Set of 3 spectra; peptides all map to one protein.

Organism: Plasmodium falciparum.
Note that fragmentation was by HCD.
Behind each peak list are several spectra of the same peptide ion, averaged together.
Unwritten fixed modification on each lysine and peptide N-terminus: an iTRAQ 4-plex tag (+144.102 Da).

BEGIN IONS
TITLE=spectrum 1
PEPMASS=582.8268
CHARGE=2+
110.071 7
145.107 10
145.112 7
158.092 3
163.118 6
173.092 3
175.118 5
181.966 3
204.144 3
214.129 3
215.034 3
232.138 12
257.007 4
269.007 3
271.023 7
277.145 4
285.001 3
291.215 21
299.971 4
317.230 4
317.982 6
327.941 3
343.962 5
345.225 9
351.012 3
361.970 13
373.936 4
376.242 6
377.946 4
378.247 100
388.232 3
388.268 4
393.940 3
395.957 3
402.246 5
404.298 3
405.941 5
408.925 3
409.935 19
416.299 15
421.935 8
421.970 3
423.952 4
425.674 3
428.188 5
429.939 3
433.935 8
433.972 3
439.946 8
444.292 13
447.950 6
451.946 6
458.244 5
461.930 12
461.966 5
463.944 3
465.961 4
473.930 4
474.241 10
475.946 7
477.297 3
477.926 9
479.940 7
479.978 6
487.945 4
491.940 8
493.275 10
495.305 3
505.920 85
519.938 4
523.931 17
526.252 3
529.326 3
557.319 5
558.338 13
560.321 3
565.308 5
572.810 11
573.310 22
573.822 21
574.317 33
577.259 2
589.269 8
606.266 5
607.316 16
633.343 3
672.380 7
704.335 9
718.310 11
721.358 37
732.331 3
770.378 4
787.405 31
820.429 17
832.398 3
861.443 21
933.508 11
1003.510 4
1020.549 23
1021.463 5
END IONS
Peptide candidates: {"SLVNNDSK": "99%"}
Marked peaks: cleaved tag at 145.11; a1 at 204.14; b1 at 232.14; y1 at 291.22; a2 at 317.23; b2 at 345.23; y2 at 378.25; a3 at 416.30; b3 at 444.29; y3 at 493.28; b4 at 558.34; prec-H2O^2 at 573.82; prec-NH3^2 at 574.32; y4 at 607.32; b5 at 672.38; y5-NH3 at 704.34; y5 at 721.36; b6-NH3 at 770.38; b6 at 787.41; y6 at 820.43; y7 at 933.51

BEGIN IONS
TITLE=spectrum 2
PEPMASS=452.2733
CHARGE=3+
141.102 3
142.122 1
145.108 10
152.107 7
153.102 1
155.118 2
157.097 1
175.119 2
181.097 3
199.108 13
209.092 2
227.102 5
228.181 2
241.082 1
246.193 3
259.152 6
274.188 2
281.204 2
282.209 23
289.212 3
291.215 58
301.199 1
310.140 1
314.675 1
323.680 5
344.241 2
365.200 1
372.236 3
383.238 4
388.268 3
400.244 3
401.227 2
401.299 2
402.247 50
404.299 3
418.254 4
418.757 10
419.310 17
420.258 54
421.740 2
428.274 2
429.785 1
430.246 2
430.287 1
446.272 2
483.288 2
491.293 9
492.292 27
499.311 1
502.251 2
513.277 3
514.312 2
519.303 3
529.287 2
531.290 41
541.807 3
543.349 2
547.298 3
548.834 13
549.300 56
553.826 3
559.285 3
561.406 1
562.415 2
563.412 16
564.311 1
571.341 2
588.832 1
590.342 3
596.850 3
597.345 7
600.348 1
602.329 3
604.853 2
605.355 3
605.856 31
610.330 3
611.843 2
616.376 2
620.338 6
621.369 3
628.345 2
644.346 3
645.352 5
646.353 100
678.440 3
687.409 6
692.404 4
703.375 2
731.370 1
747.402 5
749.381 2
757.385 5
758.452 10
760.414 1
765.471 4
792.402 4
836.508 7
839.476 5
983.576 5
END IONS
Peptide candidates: {"NIFASDKK": "99%"}
Marked peaks: cleaved tag at 145.11; b1 at 259.15; y1-NH3 at 274.19; y2^2 at 282.21; y1 at 291.22; a2 at 344.24; b2 at 372.24; y4^2 at 383.24; y5^2 at 418.76; prec-H2O^3 at 446.27; y6-H2O^2 at 483.29; y6^2 at 492.29; b3 at 519.30; y7^2 at 548.83; y2 at 563.41; b4 at 590.34; y3 at 678.44; y4 at 765.47; b6 at 792.40; y5 at 836.51; y6 at 983.58

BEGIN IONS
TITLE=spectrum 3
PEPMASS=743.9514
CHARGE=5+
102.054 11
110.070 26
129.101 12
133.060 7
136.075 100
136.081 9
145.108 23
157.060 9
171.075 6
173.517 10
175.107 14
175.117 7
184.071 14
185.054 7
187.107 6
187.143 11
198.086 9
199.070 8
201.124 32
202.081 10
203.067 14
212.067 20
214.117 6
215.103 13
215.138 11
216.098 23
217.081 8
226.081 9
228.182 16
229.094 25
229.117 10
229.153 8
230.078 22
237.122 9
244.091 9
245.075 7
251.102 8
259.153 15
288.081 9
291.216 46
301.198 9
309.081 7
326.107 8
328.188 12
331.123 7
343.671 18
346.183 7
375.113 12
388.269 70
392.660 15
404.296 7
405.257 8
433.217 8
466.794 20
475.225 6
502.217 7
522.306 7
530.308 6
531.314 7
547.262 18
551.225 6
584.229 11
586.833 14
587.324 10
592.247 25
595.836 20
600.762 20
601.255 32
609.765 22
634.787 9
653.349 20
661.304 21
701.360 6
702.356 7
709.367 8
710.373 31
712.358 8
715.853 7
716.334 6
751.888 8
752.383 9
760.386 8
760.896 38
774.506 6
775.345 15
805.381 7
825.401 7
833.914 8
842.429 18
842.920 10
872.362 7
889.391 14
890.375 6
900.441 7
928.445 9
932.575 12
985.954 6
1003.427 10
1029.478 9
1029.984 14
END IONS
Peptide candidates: {"NSSNNNNNNTIVDISDGDYTNDEEGTNKPK": "99%"}
Marked peaks: imm. E at 102.05; imm. Y at 136.08; cleaved tag at 145.11; int. SN-H2O at 184.07; int. SD-H2O at 185.05; int. VD-CO at 187.11; int. TI-CO at 187.14; int. NT-H2O at 198.09; int. IS at 201.12; int. SN at 202.08; int. SD at 203.07; int. VD at 215.10; int. TI at 215.14; int. NT at 216.10; int. DE-CO at 217.08; int. NN at 229.09; int. DI at 229.12; int. ND at 230.08; int. DE at 245.08; b1 at 259.15; int. DGD at 288.08; y1 at 291.22; int. IVD at 328.19; int. TND at 331.12; b2 at 346.18; int. SDGD at 375.11; y2 at 388.27; b3 at 433.22; y6^2 at 466.79; y7-H2O^2 at 522.31; y7^2 at 531.31; b4 at 547.26; y8-H2O^2 at 586.83; y8-NH3^2 at 587.32; y8^2 at 595.84; y9^2 at 653.35; b5 at 661.30; y10-H2O^2 at 701.36; y10^2 at 710.37; y11-H2O^2 at 751.89; y11-NH3^2 at 752.38; y11^2 at 760.90; y4 at 774.51; b6 at 775.35; y12-NH3^2 at 833.91; y12^2 at 842.43; y12^2 13C at 842.92; b7-NH3 at 872.36; b7 at 889.39; y14^2 at 928.45; y6 at 932.58; y15^2 at 985.95; b8 at 1003.43; y16^2 at 1029.48; y16^2 13C at 1029.98

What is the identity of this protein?
Putative amino acid transporter AAT1 (AAT1, C6KTD0).

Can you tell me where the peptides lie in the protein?
SLVNNDSK (43-50), NIFASDKK (68-75), NSSNNNNNNTIVDISDGDYTNDEEGTNKPK (126-155).

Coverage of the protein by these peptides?
That is 46 of 606 residues, so 8%.